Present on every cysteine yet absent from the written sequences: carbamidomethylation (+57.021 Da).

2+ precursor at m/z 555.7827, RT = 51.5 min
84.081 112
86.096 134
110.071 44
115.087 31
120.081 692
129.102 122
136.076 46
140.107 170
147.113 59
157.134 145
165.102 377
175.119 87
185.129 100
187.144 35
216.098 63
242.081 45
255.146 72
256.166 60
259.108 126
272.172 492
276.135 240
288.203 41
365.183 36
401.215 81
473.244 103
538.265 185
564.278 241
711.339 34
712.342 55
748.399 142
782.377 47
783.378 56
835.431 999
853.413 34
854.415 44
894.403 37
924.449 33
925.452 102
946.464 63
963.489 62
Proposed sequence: FQSK(prop)YEPR
Match confidence: probable
Not ruled out: nothing close
Modifications: propionylation on K4; Molecular formula: C51H75N13O15; Explained intensity: 62%; Taxon: Homo sapiens; Observed mass: 1109.551 Da
What each peak is: 175.119 [y1]; 272.172 [y2]; 401.215 [y3]; 564.278 [y4]; 748.399 [y5]; 835.431 [y6]; 963.489 [y7]; 276.135 [b2]; 255.146 [y2-NH3]; 946.464 [y7-NH3]; 473.244 [y7-H2O^2]; 259.108 [b2-NH3]; 216.098 [int(QS)]; 120.081 [imm F]; 136.076 [imm Y]

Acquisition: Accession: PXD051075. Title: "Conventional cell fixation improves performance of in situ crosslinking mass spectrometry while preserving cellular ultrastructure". The study covers Escherichia coli and Homo sapiens. Protein cleavage by trypsin. MS/MS on Orbitrap Eclipse, fragmentation by HCD.